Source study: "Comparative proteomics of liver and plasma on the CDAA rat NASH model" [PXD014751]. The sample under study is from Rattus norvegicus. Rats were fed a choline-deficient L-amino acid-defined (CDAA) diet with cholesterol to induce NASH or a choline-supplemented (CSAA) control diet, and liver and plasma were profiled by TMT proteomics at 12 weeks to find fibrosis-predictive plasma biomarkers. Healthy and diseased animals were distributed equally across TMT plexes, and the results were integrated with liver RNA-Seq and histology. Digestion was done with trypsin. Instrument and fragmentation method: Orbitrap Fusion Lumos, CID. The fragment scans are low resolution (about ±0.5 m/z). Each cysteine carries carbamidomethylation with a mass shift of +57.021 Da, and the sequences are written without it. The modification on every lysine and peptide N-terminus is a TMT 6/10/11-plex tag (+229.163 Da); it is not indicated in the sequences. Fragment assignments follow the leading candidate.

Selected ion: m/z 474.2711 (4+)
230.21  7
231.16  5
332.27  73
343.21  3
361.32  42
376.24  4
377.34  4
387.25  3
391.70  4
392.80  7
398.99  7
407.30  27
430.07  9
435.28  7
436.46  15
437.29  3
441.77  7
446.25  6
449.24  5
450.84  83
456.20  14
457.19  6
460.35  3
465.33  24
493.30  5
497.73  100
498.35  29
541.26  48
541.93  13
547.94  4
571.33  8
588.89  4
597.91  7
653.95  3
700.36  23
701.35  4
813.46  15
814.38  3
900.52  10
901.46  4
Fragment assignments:
376.24	y1
391.70	y5++
449.24	y6++
497.73	y7++
332.27	y7+++
541.26	y8++
361.32	y8+++
597.91	y9++
343.21	b1
456.20	b2
571.33	b3
700.36	b4
813.46	b5
407.30	b5++
900.52	b6
450.84	b6++
701.35	b4 iso1
814.38	b5 iso1
901.46	b6 iso1
Candidates, best first:
1. LLDELSPDTAPHK, 99%
Monoisotopic mass: 1893.0613 Da
Precursor mass error: -3.2 ppm
Share of listed intensity explained: 74%